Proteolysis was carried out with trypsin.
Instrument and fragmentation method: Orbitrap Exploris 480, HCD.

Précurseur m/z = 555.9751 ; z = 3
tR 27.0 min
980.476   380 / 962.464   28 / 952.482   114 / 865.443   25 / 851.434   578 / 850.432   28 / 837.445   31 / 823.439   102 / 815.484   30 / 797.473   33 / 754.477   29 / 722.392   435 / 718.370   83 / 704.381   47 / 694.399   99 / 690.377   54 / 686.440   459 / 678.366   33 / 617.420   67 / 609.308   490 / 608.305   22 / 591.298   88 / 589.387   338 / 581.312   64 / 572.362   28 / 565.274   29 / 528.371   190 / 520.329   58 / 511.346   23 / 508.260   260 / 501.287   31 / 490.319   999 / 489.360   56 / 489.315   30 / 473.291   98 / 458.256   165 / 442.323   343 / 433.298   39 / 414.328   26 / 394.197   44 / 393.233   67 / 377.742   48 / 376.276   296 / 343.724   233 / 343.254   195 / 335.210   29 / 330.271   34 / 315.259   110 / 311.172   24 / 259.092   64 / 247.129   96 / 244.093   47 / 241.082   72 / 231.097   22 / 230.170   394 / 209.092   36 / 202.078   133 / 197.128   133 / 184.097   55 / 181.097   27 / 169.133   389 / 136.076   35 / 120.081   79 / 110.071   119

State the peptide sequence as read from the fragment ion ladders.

Precursor (3+) at m/z 555.9751: neutral mass 1664.903 Da.

y ladder, starting at 19.018 for water plus a proton, read from the C-terminus:
y1 376.276: +357.258 = K(+229.16)
y2 490.319: +114.043 = N
y3 589.387: +99.068 = V
y4 686.440: +97.053 = P
y5 815.484: +129.044 = E
From the last y ion to the whole peptide (MH+): 850.43 = a gap that this step does not resolve

b series, reading in from the N-terminus, initial value a proton (1.007):
b1 393.233: +392.226 = Y with the terminal +229.16
b2 508.260: +115.027 = D
b3 609.308: +101.048 = T
b4 722.392: +113.084 = L/I
b5 851.434: +129.042 = E
b6 980.476: +129.042 = E

The matched sequence, (+229.16)-YDTLEEPVNK(+229.16), has a theoretical mass of 1664.903 Da. The ladders do not distinguish L from I.

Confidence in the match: high
Fragment annotation: 490.319 (y2), 851.434 (b5), 609.308 (b3), 686.440 (y4), 722.392 (b4), 230.170 (cleaved tag), 169.133 (internal PV-CO), 980.476 (b6), 589.387 (y3), 376.276 (y1), 508.260 (b2), 343.724 (y4++), 197.128 (internal PV), 952.482 (a6), 823.439 (a5), 694.399 (a4), 473.291 (y2-NH3), 591.298 (b3-H2O), 241.082 (internal EE-H2O), 393.233 (b1), 259.092 (internal EE), 581.312 (a3), 704.381 (b4-H2O), 136.076 (Imm-Y), 797.473 (y5-H2O), 815.484 (y5), 335.210 (y4-NH3++), 962.464 (b6-H2O), 572.362 (y3-NH3), 311.172 (internal PVN), 231.097 (internal EE-CO)